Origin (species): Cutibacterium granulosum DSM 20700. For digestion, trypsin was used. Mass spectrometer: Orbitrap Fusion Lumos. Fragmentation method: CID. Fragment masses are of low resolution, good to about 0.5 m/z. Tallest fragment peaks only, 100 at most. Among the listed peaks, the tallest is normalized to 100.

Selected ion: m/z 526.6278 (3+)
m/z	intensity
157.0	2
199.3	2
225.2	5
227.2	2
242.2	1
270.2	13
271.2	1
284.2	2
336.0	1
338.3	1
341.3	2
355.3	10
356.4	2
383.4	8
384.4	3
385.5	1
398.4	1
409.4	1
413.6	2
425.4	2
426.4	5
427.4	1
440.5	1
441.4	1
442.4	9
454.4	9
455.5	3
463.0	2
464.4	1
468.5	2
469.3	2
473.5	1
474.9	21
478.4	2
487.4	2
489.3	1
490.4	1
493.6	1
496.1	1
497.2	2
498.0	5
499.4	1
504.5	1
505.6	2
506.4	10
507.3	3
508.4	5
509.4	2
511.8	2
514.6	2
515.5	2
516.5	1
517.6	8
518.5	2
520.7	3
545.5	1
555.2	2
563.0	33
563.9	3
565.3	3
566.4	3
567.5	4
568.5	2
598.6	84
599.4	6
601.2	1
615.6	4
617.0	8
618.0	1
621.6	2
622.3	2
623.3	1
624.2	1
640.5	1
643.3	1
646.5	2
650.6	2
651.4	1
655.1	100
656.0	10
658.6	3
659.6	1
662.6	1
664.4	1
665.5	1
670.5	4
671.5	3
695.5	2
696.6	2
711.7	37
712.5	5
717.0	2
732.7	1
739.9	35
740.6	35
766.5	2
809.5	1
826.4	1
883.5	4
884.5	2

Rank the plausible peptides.
VGILALQGGVDEHAAK
Certainty: very high

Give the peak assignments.
- b3, 270.2
- a4, 355.3
- b4, 383.4
- b4 isotope, 384.4
- y4, 426.4
- y4 isotope, 427.4
- y9 2+, 442.4
- b5, 454.4
- b5 isotope, 455.5
- y14 3+, 474.9
- y10 2+, 506.4
- y11 2+, 563.0
- b6, 567.5
- b6 isotope, 568.5
- y12 2+, 598.6
- y13 2+, 655.1
- y6, 670.5
- y14 2+, 711.7
- y15 2+, 739.9
- y9, 883.5
- y9 isotope, 884.5

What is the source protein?
Pyridoxal 5'-phosphate synthase subunit PdxT (pdxT, A0A9X5LUX3), residues 4 to 19 (not unique: other genes encoding it, 1).

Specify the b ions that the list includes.
b3, b4, b5 and b6.

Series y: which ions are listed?
y4, y6, y9, y10, y11, y12, y13, y14 and y15.

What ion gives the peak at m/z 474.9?
You are looking at y14 3+ at m/z 474.9, which corresponds to the last 14 residues (ILALQGGVDEHAAK), charge 3+.